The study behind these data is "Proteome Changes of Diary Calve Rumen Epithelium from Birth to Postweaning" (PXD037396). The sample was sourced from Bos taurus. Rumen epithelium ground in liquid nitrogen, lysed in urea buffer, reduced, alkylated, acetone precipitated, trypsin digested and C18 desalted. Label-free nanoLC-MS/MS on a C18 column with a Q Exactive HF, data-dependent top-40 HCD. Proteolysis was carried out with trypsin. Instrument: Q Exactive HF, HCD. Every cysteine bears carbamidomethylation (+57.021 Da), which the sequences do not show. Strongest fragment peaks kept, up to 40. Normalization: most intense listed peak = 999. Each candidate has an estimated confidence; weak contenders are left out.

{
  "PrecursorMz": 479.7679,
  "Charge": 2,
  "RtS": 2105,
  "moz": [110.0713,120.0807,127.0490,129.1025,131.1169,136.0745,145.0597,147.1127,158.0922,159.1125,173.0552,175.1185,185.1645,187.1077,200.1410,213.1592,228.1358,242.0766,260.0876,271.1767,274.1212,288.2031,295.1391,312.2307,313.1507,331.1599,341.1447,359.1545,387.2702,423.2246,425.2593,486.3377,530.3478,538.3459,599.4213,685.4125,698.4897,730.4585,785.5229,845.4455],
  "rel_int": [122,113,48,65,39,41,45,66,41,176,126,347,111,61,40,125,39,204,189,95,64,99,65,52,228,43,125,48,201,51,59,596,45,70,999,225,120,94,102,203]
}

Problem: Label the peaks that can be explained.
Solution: 110.0713 imm H, 120.0807 imm F, 158.0922 y1-NH3, 175.1185 y1, 271.1767 y2-NH3, 274.1212 b2, 288.2031 y2, 423.2246 y6++, 425.2593 y3, 538.3459 y4, 685.4125 y5, 845.4455 y6

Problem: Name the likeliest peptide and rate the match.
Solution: {"ICFLHLR": 0.99}

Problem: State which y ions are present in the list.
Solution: y1, y2, y3, y4, y5 and y6.